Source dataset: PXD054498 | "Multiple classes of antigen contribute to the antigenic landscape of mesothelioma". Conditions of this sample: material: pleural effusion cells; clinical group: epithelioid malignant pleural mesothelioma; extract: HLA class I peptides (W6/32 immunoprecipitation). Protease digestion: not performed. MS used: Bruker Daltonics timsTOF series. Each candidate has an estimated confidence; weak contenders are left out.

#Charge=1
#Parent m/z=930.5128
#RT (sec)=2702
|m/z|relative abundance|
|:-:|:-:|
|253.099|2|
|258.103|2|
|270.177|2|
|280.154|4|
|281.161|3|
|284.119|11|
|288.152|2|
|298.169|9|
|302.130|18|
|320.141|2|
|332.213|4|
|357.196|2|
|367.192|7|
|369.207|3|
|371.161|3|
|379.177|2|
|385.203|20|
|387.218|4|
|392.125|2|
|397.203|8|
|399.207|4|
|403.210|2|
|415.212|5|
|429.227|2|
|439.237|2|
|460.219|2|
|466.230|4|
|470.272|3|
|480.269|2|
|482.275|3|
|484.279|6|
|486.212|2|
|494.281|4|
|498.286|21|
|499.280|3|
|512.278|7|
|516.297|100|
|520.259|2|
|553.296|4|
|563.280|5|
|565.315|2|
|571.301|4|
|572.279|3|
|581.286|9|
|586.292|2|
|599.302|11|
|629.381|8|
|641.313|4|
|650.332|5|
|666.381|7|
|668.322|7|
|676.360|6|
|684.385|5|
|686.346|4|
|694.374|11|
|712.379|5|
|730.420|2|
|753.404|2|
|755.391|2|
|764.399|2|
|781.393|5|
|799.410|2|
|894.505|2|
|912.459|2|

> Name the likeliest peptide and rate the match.
1. AETLPSLSI (confidence 99%)

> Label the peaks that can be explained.
332.213 (y(3)+) | 516.297 (y(5)+) | 629.381 (y(6)+) | 730.420 (y(7)+) | 302.130 (b(3)+) | 415.212 (b(4)+) | 599.302 (b(6)+) | 712.379 (b(7)+) | 799.410 (b(8)+) | 498.286 (y(5)-H2O+) | 397.203 (b(4)-H2O+) | 581.286 (b(6)-H2O+) | 694.374 (b(7)-H2O+) | 781.393 (b(8)-H2O+) | 387.218 (a(4)+) | 571.301 (a(6)+) | 684.385 (a(7)+) | 288.152 (internal SLS) | 298.169 (internal LPS) | 385.203 (internal PSLS)